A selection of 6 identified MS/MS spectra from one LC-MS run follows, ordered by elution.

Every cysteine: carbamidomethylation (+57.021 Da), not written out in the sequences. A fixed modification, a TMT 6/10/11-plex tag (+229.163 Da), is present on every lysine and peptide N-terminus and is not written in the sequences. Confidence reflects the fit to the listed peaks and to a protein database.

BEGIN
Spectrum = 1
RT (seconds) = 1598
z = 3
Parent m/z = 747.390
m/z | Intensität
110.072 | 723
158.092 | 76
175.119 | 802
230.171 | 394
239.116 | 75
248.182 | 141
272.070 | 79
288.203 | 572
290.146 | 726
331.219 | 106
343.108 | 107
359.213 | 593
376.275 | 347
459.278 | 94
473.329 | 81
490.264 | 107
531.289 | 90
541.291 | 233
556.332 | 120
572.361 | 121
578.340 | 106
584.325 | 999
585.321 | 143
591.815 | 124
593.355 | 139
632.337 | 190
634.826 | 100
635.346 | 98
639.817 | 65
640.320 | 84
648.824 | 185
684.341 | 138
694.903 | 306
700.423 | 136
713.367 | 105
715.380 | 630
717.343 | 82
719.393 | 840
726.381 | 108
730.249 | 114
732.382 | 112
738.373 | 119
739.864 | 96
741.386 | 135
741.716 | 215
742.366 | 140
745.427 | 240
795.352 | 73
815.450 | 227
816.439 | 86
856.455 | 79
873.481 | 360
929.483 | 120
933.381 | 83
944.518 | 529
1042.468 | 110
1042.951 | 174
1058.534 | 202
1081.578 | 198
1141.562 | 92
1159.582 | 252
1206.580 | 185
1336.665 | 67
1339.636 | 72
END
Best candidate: TQLQDNETHAQLTNLER
Reliability: very high, 99%
Chemical formula: C90[13C]4H155N28[15N]O34; Calculated monoisotopic mass: 2239.1396 Da; Matched intensity: 45%; Source protein: Intraflagellar transport 74 homolog (Chlamydomonas) (Ift74, F7FIM8); Organism: Rattus norvegicus; Order taken from the database: N14-E16
Peak annotations: [(110.072, "immonium H"), (158.092, "y1-NH3+"), (175.119, "y1+"), (230.171, "cleaved tag"), (239.116, "internal TH"), (331.219, "b1+"), (459.278, "b2+"), (531.289, "y4+"), (541.291, "y9++"), (572.361, "b3+"), (591.815, "y10++"), (632.337, "y5+"), (639.817, "b9-H2O++"), (640.320, "b9-H2O++ iso1"), (648.824, "b9++"), (684.341, "b10++"), (700.423, "b4+"), (739.864, "b11-NH3++"), (741.386, "prec-H2O+++"), (741.716, "prec-NH3+++"), (745.427, "y6+"), (815.450, "b5+"), (856.455, "y7-NH3+"), (873.481, "y7+"), (929.483, "b6+"), (944.518, "y8+"), (1058.534, "b7+"), (1081.578, "y9+"), (1141.562, "b8-H2O+"), (1159.582, "b8+")]

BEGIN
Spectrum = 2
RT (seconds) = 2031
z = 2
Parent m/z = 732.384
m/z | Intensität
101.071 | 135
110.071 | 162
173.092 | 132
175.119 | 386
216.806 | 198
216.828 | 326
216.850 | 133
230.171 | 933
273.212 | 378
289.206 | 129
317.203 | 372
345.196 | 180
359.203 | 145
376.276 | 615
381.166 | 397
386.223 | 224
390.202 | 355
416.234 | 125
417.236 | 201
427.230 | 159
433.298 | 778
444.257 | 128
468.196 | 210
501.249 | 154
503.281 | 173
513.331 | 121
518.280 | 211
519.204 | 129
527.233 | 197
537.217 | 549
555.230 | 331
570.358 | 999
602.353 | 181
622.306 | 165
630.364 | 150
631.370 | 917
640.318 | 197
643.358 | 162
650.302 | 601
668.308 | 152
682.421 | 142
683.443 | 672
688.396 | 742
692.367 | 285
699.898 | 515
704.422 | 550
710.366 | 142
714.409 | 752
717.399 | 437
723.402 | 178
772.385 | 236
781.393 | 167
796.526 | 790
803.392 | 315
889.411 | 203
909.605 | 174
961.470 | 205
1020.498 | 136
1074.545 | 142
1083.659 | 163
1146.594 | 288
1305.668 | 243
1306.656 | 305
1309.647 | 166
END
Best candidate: CLGPDFTPATR
Reliability: high, 90%
Chemical formula: C61[13C]4H103N16[15N]O19S; Calculated monoisotopic mass: 1462.7441 Da; Matched intensity: 16%; Source protein: Neuroglobin (Ngb, Q99JA8); Organism: Rattus norvegicus; Order taken from the database: G3-D5, F6-T7, P8-T10
Peak annotations: [(175.119, "y1+"), (230.171, "cleaved tag"), (390.202, "b1+"), (427.230, "y4-NH3+"), (444.257, "y4+"), (503.281, "b2+"), (692.367, "y6+"), (772.385, "b5+"), (961.470, "y9+"), (1020.498, "b7+"), (1074.545, "y10+")]

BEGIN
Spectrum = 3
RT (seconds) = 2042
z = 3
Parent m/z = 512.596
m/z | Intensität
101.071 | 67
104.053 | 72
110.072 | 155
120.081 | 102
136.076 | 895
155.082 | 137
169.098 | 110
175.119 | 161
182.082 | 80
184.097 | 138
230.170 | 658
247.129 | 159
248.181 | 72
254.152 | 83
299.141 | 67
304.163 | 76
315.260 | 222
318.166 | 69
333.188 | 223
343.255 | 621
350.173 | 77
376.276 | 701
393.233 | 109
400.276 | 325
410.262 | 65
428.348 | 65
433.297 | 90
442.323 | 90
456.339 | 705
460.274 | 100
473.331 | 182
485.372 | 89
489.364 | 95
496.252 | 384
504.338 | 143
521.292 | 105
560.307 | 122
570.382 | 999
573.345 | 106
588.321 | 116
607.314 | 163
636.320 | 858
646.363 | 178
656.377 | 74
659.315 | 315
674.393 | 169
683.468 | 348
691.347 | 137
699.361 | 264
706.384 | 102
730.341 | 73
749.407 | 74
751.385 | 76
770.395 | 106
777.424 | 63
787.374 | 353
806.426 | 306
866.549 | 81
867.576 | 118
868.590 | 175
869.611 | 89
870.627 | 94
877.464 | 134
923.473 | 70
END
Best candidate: YQDLGAYYSAR
Reliability: very high, 99%
Chemical formula: C67[13C]4H103N16[15N]O21; Calculated monoisotopic mass: 1534.7619 Da; Matched intensity: 35%; Source protein: NADH dehydrogenase [ubiquinone] 1 beta subcomplex subunit 10 (Ndufb10, A6HCX0); Organism: Rattus norvegicus; Order taken from the database: S9-A10
Peak annotations: [(101.071, "immonium Q"), (136.076, "immonium Y"), (175.119, "y1+"), (230.170, "cleaved tag"), (333.188, "y3+"), (393.233, "b1+"), (496.252, "y4+"), (521.292, "b2+"), (636.320, "b3+"), (659.315, "y5+"), (749.407, "b4+"), (787.374, "y7+"), (806.426, "b5+"), (877.464, "b6+")]

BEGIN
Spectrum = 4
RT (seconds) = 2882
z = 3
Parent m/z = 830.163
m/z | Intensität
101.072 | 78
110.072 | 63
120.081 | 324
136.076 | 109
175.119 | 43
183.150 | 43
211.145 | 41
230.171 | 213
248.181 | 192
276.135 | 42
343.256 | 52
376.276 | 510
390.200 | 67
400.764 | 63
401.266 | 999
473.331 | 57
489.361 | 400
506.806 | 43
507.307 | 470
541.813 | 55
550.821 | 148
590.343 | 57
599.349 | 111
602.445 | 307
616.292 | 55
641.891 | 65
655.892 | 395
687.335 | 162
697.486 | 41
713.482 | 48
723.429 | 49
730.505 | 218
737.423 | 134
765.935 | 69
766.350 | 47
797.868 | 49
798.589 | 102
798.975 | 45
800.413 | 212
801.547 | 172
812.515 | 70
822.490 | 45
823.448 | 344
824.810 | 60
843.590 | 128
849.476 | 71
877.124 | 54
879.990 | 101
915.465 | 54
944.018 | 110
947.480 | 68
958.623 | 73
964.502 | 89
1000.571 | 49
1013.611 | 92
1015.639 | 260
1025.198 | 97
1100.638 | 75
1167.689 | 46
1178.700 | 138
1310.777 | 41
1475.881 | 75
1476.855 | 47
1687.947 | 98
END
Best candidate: KVDPDSPLYGDLQLLK
Reliability: very high, 99%
Chemical formula: C106[13C]12H193N22[15N]3O32; Calculated monoisotopic mass: 2487.4557 Da; Matched intensity: 69%; Source protein: Ubiquitin-conjugating enzyme E2 Q2 (Ube2q2l, A6JZZ5); Organism: Rattus norvegicus; Order taken from the database: K1-D3, P4-D5
Peak annotations: [(101.072, "immonium Q"), (136.076, "immonium Y"), (183.150, "internal PL-CO"), (211.145, "internal PL"), (230.171, "cleaved tag"), (376.276, "y1+"), (401.266, "b3++"), (489.361, "y2+"), (507.307, "b5++"), (541.813, "b6-H2O++"), (550.821, "b6++"), (590.343, "b7-H2O++"), (599.349, "b7++"), (602.445, "y3+"), (655.892, "b8++"), (713.482, "y4-NH3+"), (730.505, "y4+"), (737.423, "b9++"), (765.935, "b10++"), (823.448, "b11++"), (843.590, "y5+"), (879.990, "b12++"), (944.018, "b13++"), (958.623, "y6+"), (1000.571, "b14++"), (1013.611, "b5+"), (1015.639, "y7+"), (1100.638, "b6+"), (1178.700, "y8+"), (1310.777, "b8+"), (1475.881, "y11+"), (1687.947, "y13+")]

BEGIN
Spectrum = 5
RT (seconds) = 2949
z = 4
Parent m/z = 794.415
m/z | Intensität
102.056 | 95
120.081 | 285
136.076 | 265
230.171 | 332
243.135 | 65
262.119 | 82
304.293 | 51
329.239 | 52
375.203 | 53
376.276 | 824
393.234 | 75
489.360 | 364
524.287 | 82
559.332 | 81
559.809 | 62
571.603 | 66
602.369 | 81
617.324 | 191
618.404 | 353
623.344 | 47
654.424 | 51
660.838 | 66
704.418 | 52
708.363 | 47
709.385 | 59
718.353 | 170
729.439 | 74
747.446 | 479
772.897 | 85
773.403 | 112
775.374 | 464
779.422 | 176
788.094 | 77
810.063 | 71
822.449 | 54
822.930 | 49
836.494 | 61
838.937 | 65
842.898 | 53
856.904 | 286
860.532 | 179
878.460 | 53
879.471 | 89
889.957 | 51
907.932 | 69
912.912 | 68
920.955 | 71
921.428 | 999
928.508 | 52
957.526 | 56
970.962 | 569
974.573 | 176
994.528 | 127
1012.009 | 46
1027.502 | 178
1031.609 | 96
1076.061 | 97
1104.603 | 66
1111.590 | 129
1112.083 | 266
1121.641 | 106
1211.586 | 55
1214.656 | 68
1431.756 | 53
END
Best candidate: SKDEEADSDNYEVLFNLEELK
Reliability: very high, 99%
Chemical formula: C131[13C]12H223N28[15N]3O49; Calculated monoisotopic mass: 3173.6225 Da; Matched intensity: 70%; Source protein: Prolyl endopeptidase-like (Prepl, Q5HZA6); Organism: Rattus norvegicus; Order taken from the database: S1-E5
Peak annotations: [(102.056, "immonium E"), (120.081, "immonium F"), (136.076, "immonium Y"), (230.171, "cleaved tag"), (243.135, "internal LE"), (262.119, "internal FN"), (375.203, "internal LFN"), (376.276, "y1+"), (489.360, "y2+"), (524.287, "b5++"), (559.809, "b6++"), (617.324, "b7++"), (618.404, "y3+"), (660.838, "b8++"), (718.353, "b9++"), (729.439, "y4-H2O+"), (747.446, "y4+"), (775.374, "b10++"), (856.904, "b11++"), (860.532, "y5+"), (912.912, "b12-NH3++"), (921.428, "b12++"), (970.962, "b13++"), (974.573, "y6+"), (1027.502, "b14++"), (1121.641, "y7+")]

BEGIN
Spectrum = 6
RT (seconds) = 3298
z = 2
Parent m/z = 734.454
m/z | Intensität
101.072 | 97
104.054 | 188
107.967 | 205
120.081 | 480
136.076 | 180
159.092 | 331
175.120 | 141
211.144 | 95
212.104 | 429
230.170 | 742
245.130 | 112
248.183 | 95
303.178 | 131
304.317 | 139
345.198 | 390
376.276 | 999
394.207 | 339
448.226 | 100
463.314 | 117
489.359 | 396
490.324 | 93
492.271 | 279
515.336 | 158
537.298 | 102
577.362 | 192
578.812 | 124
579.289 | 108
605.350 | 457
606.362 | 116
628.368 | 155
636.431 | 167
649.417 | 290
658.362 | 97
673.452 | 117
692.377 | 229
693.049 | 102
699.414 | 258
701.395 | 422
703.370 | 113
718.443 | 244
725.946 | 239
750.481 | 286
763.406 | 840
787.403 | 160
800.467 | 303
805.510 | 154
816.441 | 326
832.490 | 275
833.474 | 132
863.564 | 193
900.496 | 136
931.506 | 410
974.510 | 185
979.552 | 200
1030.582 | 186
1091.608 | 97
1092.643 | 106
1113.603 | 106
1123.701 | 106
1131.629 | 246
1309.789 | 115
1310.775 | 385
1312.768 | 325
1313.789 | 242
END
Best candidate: DFLLNFLK
Reliability: very high, 99%
Chemical formula: C66[13C]8H116N12[15N]2O16; Calculated monoisotopic mass: 1466.8903 Da; Matched intensity: 38%; Source protein: Bis(monoacylglycero)phosphate synthase CLN5 (Cln5, A0A1W2Q672); Organism: Rattus norvegicus; Order taken from the database: none
Peak annotations: [(120.081, "immonium F"), (230.170, "cleaved tag"), (345.198, "b1+"), (376.276, "y1+"), (489.359, "y2+"), (492.271, "b2+"), (577.362, "a3+"), (605.350, "b3+"), (636.431, "y3+"), (718.443, "b4+"), (725.946, "prec-NH3++"), (750.481, "y4+"), (832.490, "b5+"), (863.564, "y5+"), (979.552, "b6+"), (1092.643, "b7+"), (1123.701, "y7+")]

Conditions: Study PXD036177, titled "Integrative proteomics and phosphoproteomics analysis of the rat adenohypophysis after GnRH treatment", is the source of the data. The sample is from Rattus norvegicus. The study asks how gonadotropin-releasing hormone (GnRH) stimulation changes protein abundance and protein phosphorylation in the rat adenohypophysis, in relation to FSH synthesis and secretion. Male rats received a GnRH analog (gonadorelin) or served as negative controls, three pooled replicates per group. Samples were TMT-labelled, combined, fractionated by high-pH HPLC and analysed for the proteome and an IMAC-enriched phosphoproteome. Experimental condition: material: adenohypophysis; multiplexed conditions: negative control and GnRH (gonadorelin) treated. Proteins were proteolysed with trypsin. Acquisition: HCD on Q Exactive HF.